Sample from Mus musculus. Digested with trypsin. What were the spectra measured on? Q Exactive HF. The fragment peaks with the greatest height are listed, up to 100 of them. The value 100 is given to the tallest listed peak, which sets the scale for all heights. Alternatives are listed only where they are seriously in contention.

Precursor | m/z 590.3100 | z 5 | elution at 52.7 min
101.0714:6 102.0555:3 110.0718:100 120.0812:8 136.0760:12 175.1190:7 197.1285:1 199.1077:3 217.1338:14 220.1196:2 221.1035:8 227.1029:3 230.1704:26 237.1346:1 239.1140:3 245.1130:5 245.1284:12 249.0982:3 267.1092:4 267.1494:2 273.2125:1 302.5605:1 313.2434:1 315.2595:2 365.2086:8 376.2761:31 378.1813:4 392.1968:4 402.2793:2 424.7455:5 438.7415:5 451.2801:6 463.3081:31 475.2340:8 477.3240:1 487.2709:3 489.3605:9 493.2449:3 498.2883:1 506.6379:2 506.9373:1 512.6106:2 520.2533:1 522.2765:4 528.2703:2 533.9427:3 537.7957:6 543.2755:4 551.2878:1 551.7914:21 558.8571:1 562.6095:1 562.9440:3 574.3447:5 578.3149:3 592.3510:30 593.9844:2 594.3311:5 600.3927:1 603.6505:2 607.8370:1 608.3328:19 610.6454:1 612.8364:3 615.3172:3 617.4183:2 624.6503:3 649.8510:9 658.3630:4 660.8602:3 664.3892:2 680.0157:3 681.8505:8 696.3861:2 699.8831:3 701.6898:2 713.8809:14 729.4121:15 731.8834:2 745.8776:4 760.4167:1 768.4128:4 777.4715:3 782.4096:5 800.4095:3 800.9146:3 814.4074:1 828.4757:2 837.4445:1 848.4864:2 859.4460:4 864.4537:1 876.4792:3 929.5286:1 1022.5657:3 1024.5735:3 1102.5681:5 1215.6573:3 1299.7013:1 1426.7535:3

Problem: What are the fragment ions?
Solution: y_1 376.2761 | y_2 463.3081 | y_3 592.3510 | y_4 729.4121 | y_4²⁺ 365.2086 | y_5 828.4757 | y_6 929.5286 | y_9²⁺ 660.8602 | b_5 876.4792 | b_5²⁺ 438.7415 | b_6²⁺ 487.2709 | b_7 1102.5681 | b_7²⁺ 551.7914 | b_8 1215.6573 | b_8²⁺ 608.3328 | b_9²⁺ 681.8505 | b_10²⁺ 745.8776 | b_11²⁺ 814.4074 | b_11³⁺ 543.2755 | b_13³⁺ 624.6503 | y_3-H2O 574.3447 | b_2-NH3 498.2883 | b_4-NH3 696.3861 | b_5-NH3 859.4460 | b_10-CH4SO 1426.7535 | a_5 848.4864 | int(PT) 199.1077 | int(PF-CO) 217.1338 | int(PE) 227.1029 | int(VH) 237.1346 | int(HE-CO) 239.1140 | int(PF) 245.1284 | int(HE-H2O) 249.0982 | int(HE) 267.1092 | int(PFF) 392.1968 | int(PFFT) 493.2449 | Imm-Q 101.0714 | Imm-E 102.0555 | Imm-H 110.0718 | Imm-F 120.0812 | Imm-Y 136.0760 | tag ion 230.1704

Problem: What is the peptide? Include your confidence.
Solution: [+229.1629]-ERPTYPELM[+15.9949]QHPFFTVHESK[+229.1629]
How sure: very strong, 99%